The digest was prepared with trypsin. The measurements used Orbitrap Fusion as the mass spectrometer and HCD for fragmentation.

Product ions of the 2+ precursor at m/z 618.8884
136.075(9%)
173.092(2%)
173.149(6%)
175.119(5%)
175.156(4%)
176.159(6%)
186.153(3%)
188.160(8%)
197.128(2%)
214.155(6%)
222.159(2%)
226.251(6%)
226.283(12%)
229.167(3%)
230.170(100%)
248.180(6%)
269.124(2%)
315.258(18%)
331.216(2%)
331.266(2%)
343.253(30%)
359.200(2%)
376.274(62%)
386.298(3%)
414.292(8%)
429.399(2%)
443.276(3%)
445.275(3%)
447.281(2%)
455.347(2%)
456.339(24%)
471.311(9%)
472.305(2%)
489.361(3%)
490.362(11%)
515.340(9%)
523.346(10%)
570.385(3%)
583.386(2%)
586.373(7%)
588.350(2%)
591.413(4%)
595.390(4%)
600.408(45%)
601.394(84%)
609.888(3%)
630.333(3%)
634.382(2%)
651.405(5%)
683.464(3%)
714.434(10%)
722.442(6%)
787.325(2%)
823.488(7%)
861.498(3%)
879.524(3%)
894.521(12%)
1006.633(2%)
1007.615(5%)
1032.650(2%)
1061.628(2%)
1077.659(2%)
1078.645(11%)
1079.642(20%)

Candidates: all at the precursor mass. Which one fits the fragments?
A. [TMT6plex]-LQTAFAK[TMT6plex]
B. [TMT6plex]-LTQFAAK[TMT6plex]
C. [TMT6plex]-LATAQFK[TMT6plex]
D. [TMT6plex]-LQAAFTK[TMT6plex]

C.

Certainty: 0.99
What each peak is:
376.274  y1+
523.346  y2+
651.405  y3+
722.442  y4+
823.488  y5+
894.521  y6+
343.253  b1+
414.292  b2+
515.340  b3+
586.373  b4+
714.434  b5+
861.498  b6+
634.382  y3-NH3+
315.258  a1+
386.298  a2+
609.888  parent-H2O++
230.170  tag ion